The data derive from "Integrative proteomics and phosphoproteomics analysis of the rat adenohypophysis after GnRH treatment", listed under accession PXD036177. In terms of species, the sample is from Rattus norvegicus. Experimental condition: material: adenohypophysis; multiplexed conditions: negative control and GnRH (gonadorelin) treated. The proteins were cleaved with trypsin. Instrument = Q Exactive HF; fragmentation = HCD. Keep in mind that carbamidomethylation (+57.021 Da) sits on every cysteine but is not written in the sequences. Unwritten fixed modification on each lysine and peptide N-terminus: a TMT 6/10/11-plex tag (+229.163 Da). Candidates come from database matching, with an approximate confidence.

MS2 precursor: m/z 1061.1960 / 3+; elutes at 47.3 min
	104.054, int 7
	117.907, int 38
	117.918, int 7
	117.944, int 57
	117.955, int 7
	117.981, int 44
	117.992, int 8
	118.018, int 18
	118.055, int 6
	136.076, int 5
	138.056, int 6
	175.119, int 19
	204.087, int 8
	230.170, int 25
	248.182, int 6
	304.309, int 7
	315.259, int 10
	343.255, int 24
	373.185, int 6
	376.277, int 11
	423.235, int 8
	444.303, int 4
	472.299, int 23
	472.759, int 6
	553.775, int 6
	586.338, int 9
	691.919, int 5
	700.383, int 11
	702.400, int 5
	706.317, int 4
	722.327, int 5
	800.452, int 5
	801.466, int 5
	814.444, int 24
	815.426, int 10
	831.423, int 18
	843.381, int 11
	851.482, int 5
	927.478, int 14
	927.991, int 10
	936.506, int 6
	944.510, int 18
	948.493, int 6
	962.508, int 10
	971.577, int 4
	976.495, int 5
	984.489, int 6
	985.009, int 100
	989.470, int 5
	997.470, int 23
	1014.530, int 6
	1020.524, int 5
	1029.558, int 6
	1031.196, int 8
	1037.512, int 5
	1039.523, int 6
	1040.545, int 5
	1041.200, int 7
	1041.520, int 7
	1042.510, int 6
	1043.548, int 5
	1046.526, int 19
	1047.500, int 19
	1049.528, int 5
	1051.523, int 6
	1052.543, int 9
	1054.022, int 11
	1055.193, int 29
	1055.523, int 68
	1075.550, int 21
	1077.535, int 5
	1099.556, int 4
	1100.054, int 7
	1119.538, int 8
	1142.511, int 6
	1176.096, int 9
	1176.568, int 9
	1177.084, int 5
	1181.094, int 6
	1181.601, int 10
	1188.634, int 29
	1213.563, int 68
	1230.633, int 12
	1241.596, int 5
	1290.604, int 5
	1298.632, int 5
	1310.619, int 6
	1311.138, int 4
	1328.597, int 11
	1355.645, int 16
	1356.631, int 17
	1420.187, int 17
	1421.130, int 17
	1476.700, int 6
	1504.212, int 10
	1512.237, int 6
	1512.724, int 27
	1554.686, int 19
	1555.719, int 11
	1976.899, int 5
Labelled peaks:
b_15^2: 985.009
y_11: 1213.563
precursor-17^3: 1055.523
b_8: 1188.634
precursor-18^3: 1055.193
intact tag: 230.170
b_1: 343.255
b_12^2: 814.444
y_18^2: 997.470
b_2: 472.299
b_7: 1075.550
y_14: 1554.686
y_1: 175.119
b_6: 944.510
b_5: 831.423
y_25^2: 1420.187
y_24^2: 1355.645
b_14^2: 927.478
b_20^2: 1230.633
b_4: 700.383
y_19^2: 1054.022
y_12: 1328.597
a_1: 315.259
b_25^2: 1504.212
b_19^2+i: 1181.601
b_3: 586.338
y_21^2: 1176.096
y_20^2: 1119.538
imm M: 104.054
b_18^2+i: 1100.054
b_21^2: 1310.619
y_10: 1142.511
b_19^2: 1181.094
y_3-17: 373.185
y_6: 722.327
b_16^2: 1020.524
y_22^2: 1241.596
b_15-17^2: 976.495
imm Y: 136.076
y_23^2: 1298.632
y_18-17: 1976.899
b_18^2: 1099.556
a_2: 444.303
Rank 1: LENNMLMLPSVRPEDAGTYVCTATNR (almost certain)
Modified residues: only the fixed ones
Molecular formula: C131[13C]4H222N37[15N]O44S3
Calculated monoisotopic mass: 3180.5569 Da
Explained intensity: 56%
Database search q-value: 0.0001
Measured neutral mass: 3180.566 Da